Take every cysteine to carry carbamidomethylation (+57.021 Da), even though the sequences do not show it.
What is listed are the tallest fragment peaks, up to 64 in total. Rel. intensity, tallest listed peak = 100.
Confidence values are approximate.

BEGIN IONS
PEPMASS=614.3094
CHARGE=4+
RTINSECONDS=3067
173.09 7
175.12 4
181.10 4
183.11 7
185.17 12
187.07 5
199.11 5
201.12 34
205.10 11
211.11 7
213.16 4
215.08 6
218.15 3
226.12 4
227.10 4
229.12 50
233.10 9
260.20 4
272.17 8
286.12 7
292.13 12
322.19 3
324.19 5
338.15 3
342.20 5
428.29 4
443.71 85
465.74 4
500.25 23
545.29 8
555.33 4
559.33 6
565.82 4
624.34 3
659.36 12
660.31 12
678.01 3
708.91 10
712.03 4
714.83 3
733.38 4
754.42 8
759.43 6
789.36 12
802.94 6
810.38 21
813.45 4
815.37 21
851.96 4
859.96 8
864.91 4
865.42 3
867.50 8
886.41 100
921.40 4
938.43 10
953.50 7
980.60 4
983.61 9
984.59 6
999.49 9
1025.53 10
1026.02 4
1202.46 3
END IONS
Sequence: MTATGSGENSTVAEHLIAQHSAIK at M+1
Match probability: 60%
Could also be: MTATGSGEN[Deamidated]STVAEHLIAQHSAIK (prob. 20%)
Fragment assignments, assuming the first: y4-NH3^2 = 201.12, a2 = 205.10, b2-H2O = 215.08, b2 = 233.10, y2 = 260.20, b3-H2O = 286.12, int AEH = 338.15, y5 = 555.33, y10^2 = 559.33, y12^2 = 659.36, y13^2 = 708.91, y7 = 754.42, y14^2 = 759.43, y15^2 = 802.94, y16^2 = 859.96, y8 = 867.50, y9 = 980.60

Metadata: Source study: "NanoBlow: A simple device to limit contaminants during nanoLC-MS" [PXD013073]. organism=Mus musculus. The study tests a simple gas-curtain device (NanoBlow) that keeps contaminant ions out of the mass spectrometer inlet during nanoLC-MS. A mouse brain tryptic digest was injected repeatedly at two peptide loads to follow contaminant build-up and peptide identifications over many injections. Protein digestion was performed with trypsin. Acquired on Q Exactive with HCD.